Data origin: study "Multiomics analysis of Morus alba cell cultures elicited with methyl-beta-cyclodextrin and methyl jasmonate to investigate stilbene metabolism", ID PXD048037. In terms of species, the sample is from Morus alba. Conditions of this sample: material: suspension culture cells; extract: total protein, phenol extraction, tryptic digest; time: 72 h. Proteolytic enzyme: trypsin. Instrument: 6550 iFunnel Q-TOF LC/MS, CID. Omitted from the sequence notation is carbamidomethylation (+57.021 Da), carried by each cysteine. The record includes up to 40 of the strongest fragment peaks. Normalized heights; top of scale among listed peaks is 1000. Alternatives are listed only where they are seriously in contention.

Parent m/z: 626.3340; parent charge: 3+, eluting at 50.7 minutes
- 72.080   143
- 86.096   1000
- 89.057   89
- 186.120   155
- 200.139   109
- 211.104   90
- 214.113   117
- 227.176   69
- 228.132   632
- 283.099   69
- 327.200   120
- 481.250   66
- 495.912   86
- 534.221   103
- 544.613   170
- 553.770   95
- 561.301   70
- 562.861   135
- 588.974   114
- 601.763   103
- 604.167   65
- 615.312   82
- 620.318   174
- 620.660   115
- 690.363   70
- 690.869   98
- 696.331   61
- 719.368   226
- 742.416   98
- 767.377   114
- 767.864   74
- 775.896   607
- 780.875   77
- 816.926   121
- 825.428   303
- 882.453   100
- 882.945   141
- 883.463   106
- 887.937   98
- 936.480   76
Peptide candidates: {"INVNGGAMAIGHPLGATGAR": "good"}
Mods: none; Formula: C79H133N27O24S; Calculated mass: 1875.9737 Da; Precursor mass error: +3.4 ppm; Cleavages seen: 5 of 19; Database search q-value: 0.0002; Observed mass: 1875.980 Da; Residues whose order the peaks leave open: N4-G5, G6-H12, P13-R20
Ions assigned:
Imm-V: 72.080
Imm-L/I: 86.096
a2: 200.139
b2-NH3: 211.104
b2: 228.132
b3: 327.200
b5-NH3: 481.250
parent-H2O+++: 620.318
parent-NH3+++: 620.660
y15++: 690.363
y15++ isotope: 690.869
y8: 742.416
y17-NH3++: 767.377
y17++: 775.896
y18-NH3++: 816.926
y18++: 825.428
y19++: 882.453